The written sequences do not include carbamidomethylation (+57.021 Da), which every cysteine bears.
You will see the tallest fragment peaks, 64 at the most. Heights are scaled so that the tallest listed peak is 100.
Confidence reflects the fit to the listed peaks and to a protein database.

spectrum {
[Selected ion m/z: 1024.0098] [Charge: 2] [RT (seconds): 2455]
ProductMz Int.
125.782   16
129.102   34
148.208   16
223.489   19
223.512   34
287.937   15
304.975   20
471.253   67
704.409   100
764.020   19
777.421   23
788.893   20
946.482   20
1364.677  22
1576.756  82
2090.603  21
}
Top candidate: VKQDPDQGESMKPLTFAR (tentative)
Annotated peaks:
b4+: 471.253
y6+: 704.409
y14++: 788.893
y12+: 1364.677
y14+: 1576.756

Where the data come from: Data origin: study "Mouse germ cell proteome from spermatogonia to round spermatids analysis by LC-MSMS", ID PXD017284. Sampled organism(s): Mus musculus. The sample: material: male germ cells; fraction: fraction 2. enzyme=trypsin. MS instrument: Q Exactive HF | fragmentation: HCD.